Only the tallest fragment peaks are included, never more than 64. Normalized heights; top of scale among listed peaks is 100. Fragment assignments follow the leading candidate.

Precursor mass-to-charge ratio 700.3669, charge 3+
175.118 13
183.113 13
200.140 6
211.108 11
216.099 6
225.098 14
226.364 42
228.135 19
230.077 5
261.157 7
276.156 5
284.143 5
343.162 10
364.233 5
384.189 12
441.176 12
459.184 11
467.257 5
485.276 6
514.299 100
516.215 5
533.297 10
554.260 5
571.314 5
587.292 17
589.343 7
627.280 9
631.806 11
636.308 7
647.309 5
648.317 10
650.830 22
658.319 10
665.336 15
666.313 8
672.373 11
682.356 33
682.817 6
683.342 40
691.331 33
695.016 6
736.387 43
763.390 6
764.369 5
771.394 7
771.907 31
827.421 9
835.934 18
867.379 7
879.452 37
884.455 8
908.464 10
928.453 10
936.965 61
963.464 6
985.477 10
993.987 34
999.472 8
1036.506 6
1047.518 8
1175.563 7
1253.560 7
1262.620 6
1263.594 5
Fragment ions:
175.118: y1
736.387: y13 2+
771.907: y14 2+
835.934: y15 2+
879.452: y16 2+
936.965: y17 2+
928.453: y8-H2O
763.390: y14-NH3 2+
827.421: y15-NH3 2+
Suggested sequence: ILDSQAGQIRAQAVQESER
How sure: fairly high, 90%
Not ruled out: none close
Modified residues: none
Mass error: +1.0 ppm
Protein: Pleckstrin homology-like domain family B member 1 (PHLDB1, Q86UU1)
Protein positions: 850-868
Peptide ends: one end was not made by the enzyme
Residues whose order the peaks leave open: G7-E18

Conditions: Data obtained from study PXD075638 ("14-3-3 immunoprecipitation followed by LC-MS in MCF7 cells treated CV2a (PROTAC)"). Species: Homo sapiens. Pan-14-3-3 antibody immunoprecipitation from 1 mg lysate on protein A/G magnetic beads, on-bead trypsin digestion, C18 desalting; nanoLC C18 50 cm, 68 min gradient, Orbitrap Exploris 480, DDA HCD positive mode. Sample conditions: strain: MCF7; material: cells; extract: pan-14-3-3 immunoprecipitation. Proteins were digested with trypsin. Fragmentation was carried out by HCD, with Orbitrap Exploris 480 as the instrument.